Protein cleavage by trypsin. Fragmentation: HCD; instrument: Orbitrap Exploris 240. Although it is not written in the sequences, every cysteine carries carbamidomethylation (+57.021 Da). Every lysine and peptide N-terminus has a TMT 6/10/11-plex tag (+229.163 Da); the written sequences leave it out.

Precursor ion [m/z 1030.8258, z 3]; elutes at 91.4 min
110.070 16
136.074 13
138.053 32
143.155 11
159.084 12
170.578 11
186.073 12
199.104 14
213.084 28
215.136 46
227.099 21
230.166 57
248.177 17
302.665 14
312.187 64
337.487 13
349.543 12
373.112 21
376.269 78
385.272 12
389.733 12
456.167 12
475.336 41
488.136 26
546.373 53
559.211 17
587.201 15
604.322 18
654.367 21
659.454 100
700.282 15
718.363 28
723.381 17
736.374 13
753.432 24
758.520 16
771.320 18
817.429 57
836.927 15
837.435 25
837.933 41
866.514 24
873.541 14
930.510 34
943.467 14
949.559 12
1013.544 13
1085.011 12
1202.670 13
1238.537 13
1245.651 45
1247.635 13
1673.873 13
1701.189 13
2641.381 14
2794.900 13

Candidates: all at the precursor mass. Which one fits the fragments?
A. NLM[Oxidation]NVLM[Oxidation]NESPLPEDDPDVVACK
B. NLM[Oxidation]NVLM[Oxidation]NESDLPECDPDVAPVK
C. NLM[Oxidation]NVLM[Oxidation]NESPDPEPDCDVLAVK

Choose C, NLM[Oxidation]NVLM[Oxidation]NESPDPEPDCDVLAVK. Totals of matched b and y ions: 6 for A, 6 for B and 11 for C.

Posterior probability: 99%
Assignments: 659.454 = y4 | 376.269 = y1 | 817.429 = b5 | 230.166 = intact tag | 546.373 = y3 | 1245.651 = y9 | 475.336 = y2 | 930.510 = b6 | 718.363 = b4 | 488.136 = PDCD internal | 753.432 = b5-CH4SO | 866.514 = b6-CH4SO | 373.112 = PDC internal | 654.367 = b4-CH4SO | 604.322 = b3 | 758.520 = y5 | 587.201 = PDCDV internal | 700.282 = PDCDVL internal | 873.541 = y6 | 1013.544 = b7-CH4SO | 736.374 = y11^2+